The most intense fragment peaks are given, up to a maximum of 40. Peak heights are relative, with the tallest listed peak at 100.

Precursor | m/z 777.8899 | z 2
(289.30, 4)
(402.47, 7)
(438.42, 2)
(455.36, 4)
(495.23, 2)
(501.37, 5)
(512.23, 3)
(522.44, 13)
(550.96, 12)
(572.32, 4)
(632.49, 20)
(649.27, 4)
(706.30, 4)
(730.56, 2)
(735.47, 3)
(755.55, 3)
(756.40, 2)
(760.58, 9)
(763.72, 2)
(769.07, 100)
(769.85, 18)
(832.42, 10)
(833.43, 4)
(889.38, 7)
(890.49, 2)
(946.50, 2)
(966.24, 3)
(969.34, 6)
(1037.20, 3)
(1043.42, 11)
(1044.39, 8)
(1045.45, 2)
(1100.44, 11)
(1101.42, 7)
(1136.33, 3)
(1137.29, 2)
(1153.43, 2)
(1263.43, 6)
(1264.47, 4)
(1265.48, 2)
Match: QYYGPGGPYAVLGGR
Confidence in the match: confident, 99%
Alternative assignments: none in contention
Mass error: +1.7 ppm
Cleavages seen: 11 of 14
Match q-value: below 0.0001
Protein match: Cytochrome b5 heme-binding domain-containing protein (BEMITA_LOCUS3087, A0A9P0A3G2)
Position in protein: 90-104
Organism: Bemisia tabaci
Fragment annotation:
289.30 y3
455.36 b3
495.23 b4-NH3
501.37 y5
512.23 b4
522.44 y11^2+
550.96 y12^2+
572.32 y6
632.49 y13^2+
649.27 b6-NH3
706.30 b7-NH3
735.47 y7
769.07 p-H2O^2+
832.42 y8
833.43 y8 M+1
889.38 y9
890.49 y9 M+1
946.50 y10
966.24 b9-NH3
1043.42 y11
1044.39 y11 M+1
1100.44 y12
1101.42 y12 M+1
1136.33 b11-NH3
1137.29 b11-NH3 M+1
1153.43 b11
1263.43 y13
1264.47 y13 M+1

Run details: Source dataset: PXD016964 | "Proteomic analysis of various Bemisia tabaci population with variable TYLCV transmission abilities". The biological source of the sample is Bemisia tabaci. Sample details: material: whole adult insects; medium: cotton seedlings. The proteins were cleaved with trypsin. Spectrometer: LTQ Orbitrap Velos. Fragment tolerance: 0.5 m/z.